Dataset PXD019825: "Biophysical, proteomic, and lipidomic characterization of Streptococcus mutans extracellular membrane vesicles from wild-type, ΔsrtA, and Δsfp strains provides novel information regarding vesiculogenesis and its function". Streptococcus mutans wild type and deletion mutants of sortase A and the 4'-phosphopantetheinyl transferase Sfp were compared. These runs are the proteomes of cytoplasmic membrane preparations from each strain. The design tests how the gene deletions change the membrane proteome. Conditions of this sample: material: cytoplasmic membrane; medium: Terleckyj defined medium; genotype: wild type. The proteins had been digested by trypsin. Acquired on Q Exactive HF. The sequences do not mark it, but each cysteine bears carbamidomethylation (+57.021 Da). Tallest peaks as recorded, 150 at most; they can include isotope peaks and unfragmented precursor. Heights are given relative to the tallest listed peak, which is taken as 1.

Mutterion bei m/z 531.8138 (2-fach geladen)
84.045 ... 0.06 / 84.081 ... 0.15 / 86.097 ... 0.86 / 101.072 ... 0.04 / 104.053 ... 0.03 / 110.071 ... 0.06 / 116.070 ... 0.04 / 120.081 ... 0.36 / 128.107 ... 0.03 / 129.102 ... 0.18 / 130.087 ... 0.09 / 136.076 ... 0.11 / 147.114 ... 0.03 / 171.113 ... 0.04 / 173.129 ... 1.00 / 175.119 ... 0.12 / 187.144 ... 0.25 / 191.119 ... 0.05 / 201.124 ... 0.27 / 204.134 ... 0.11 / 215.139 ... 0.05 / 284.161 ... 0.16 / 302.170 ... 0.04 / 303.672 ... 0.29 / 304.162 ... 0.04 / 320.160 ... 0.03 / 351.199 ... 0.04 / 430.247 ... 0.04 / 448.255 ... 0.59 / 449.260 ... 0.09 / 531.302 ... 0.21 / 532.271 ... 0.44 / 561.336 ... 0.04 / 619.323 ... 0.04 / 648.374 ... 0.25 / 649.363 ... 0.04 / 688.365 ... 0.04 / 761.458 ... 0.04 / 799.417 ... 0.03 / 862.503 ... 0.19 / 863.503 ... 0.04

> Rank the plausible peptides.
SITISLPFGK (99%)

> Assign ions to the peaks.
147.114 -> y(1), 204.134 -> y(2), 351.199 -> y(3), 448.255 -> y(4), 561.336 -> y(5), 648.374 -> y(6), 761.458 -> y(7), 862.503 -> y(8), 201.124 -> b(2), 302.170 -> b(3), 129.102 -> y(1)-H2O, 130.087 -> y(1)-NH3, 430.247 -> y(4)-H2O, 284.161 -> b(3)-H2O, 173.129 -> a(2), 187.144 -> internal-IT-CO, 215.139 -> internal-IT, 84.081 -> K-NH3 immonium, 86.097 -> L/I immonium, 120.081 -> F immonium, 449.260 -> y(4) M+1, 863.503 -> y(8) M+1

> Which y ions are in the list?
y1, y2, y3, y4, y5, y6, y7 and y8.